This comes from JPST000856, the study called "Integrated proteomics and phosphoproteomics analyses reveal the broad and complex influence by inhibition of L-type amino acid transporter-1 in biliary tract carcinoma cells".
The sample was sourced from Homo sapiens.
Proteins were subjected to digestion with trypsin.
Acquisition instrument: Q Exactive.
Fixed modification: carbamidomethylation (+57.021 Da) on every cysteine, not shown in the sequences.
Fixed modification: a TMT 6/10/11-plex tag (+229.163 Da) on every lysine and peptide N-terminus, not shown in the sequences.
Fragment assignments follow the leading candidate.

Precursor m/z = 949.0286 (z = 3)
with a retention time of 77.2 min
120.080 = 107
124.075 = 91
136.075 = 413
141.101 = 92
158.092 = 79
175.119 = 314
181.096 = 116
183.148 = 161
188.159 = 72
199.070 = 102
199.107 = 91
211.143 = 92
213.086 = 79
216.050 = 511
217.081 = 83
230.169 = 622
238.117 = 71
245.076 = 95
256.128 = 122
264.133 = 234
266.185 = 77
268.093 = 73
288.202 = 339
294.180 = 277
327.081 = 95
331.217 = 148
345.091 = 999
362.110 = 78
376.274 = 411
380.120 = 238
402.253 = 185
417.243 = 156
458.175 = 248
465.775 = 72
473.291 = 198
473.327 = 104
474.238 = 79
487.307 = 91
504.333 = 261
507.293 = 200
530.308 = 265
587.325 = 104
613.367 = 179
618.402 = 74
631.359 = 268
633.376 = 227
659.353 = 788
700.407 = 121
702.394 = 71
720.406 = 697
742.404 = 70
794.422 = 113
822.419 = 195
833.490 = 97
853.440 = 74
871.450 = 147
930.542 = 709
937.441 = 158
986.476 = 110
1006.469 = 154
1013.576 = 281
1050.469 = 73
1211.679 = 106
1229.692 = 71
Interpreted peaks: Imm-Y (136.075); y1-NH3+ (158.092); y1+ (175.119); whole tag (230.169); y2+ (288.202); b1+ (331.217); b2+ (402.253); y3+ (417.243); b3+ (473.291); b4+ (530.308); y5-CH4SO+ (613.367); a5+ (631.359); b5+ (659.353); y6-CH4SO+ (742.404); a6+ (794.422); b6+ (822.419); y7-CH4SO+ (871.450); b7+ (937.441); y8-CH4SO+ (986.476); b8-H3PO4+ (1006.469); y8+ (1050.469)
Best match: TAAGEYDS[+79.9663]VS[+79.9663]ES[+79.9663]EDEEM[+15.9949]LEIR (confidence 95%)
Molecular formula: C104[13C]4H173N25[15N]O55P3S; Mass error: +2.2 ppm; Intensity explained: 38%; Backbone bonds with an ion: 11 of 20; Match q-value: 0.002; Protein's organism: Homo sapiens; Order taken from the database: S8-E13, D14-L18